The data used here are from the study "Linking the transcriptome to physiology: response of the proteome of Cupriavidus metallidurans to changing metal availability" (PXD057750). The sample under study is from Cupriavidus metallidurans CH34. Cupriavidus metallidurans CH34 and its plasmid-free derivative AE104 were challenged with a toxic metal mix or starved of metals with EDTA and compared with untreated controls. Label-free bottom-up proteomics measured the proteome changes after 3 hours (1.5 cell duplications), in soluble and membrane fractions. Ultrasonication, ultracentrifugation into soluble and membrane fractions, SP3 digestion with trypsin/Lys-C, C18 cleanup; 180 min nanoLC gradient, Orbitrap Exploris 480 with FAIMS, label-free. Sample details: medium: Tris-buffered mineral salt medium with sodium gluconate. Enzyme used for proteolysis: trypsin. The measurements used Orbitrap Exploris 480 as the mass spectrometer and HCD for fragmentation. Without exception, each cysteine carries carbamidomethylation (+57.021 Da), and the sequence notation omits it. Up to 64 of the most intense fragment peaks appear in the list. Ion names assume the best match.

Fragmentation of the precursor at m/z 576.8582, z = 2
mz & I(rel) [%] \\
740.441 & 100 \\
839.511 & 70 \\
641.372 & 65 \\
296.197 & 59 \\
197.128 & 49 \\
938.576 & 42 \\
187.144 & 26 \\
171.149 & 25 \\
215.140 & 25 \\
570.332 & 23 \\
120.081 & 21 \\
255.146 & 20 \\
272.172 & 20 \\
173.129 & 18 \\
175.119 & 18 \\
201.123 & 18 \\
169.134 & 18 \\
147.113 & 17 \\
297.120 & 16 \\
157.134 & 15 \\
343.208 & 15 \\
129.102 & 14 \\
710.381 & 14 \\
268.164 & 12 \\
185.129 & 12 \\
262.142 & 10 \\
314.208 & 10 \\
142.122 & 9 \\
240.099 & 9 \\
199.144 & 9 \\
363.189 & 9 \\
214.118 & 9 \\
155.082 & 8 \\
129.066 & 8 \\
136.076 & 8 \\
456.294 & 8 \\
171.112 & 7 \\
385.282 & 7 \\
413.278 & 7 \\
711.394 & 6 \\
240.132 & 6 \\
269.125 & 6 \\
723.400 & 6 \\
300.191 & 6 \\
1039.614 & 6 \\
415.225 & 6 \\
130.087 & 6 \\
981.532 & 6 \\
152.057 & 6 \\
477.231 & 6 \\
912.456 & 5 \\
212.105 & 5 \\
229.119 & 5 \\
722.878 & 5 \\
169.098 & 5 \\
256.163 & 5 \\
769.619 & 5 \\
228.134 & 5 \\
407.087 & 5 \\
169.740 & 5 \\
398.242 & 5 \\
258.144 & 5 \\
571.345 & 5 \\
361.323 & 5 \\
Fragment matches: internal LA-CO (157.134), internal AP (169.098), internal VA (171.112), internal VV-CO (171.149), internal TV-CO (173.129), y1 (175.119), internal LA (185.129), a2 (187.144), b2-H2O (197.128), internal VV (199.144), internal TV (201.123), b2 (215.140), internal NL (228.134), y2-NH3 (255.146), y2 (272.172), b3-H2O (296.197), internal TVV (300.191), b3 (314.208), y3 (343.208), a4 (385.282), internal VANL (398.242), b4 (413.278), y4 (456.294), y5 (570.332), y6 (641.372), y7 (740.441), y8 (839.511), y9 (938.576), y10 (1039.614)
Best hit: LTVVVANLAPR, probability 99%
Modified residues: none
Molecular formula: C52H93N15O14
Calculated monoisotopic mass: 1151.7026 Da
Precursor error: -0.7 ppm
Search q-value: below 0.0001
Taxon: Cupriavidus metallidurans
Precursor neutral mass: 1151.702 Da